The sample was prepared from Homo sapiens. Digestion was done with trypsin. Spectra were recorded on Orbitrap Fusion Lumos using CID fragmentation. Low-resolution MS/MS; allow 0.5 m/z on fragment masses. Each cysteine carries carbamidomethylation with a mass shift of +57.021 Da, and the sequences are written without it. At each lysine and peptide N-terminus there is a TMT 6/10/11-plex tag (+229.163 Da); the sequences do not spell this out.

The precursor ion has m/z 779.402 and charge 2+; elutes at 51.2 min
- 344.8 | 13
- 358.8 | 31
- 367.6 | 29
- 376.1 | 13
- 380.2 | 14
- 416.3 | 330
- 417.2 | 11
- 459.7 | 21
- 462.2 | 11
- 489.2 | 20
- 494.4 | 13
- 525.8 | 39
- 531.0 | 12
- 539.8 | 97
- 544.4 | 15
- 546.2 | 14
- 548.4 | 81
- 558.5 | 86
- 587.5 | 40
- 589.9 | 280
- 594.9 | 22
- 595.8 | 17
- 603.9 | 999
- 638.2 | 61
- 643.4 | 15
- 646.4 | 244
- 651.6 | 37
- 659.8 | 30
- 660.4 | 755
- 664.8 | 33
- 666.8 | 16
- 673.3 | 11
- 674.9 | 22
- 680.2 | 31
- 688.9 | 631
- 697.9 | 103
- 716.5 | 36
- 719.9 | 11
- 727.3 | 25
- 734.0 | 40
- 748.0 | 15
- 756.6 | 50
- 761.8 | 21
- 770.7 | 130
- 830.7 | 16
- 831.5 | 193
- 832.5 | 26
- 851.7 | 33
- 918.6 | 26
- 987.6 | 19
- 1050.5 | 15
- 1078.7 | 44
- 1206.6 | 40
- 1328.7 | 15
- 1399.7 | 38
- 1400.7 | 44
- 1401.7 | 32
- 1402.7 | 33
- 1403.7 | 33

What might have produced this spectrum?
1. KEDSCQLGY, probability 99%

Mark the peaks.
| m/z | ion |
|---|---|
| 603.9 | b6^2 |
| 660.4 | b7^2 |
| 688.9 | b8^2 |
| 831.5 | b3 |
| 770.7 | p-H2O^2 |
| 539.8 | b5^2 |
| 1078.7 | b5 |
| 1206.6 | b6 |
| 587.5 | b1 |
| 716.5 | b2 |
| 832.5 | b3 M+1 |
| 918.6 | b4 |
| 727.3 | y6 |

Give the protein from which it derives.
Protein AMBP (AMBP, P02760), residues 227 to 235.